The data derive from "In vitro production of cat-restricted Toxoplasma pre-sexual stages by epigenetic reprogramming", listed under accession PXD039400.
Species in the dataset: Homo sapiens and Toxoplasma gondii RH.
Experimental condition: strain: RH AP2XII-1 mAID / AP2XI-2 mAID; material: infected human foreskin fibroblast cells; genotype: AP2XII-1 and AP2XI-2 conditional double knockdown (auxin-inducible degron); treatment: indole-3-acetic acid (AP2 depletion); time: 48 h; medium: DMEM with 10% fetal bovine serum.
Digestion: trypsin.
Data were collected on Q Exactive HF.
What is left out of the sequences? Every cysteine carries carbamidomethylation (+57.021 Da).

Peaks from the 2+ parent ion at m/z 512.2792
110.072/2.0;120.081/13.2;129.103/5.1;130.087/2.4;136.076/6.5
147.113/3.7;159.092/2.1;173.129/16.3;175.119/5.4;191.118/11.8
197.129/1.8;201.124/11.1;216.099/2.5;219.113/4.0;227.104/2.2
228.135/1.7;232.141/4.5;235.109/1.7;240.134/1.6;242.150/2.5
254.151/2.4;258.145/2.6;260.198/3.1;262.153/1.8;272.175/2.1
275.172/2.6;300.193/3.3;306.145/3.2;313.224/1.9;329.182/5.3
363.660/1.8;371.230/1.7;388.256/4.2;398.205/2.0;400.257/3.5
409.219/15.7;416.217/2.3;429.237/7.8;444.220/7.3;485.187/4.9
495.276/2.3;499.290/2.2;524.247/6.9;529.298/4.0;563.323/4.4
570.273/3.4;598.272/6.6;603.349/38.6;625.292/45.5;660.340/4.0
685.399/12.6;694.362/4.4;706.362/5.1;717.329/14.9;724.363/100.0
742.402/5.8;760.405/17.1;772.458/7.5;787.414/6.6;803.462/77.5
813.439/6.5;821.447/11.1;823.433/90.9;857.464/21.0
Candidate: SLVVTDFSR, 0.99
PTMs: none | Elemental formula: C45H74N12O15 | Calculated monoisotopic mass: 1022.5397 Da | Error: +4.1 ppm | Share of listed intensity explained: 46% | Protein match: Methyltransferase domain-containing protein (BN1205_078485, A0A0F7UWQ0) | Precursor neutral mass: 1022.544 Da
Fragment assignments: {"120.081": "immonium F", "173.129": "a2", "175.119": "y1", "201.124": "b2", "235.109": "int(FS)", "262.153": "y2", "300.193": "b3", "409.219": "y3", "524.247": "y4", "625.292": "y5", "724.363": "y6", "823.433": "y7"}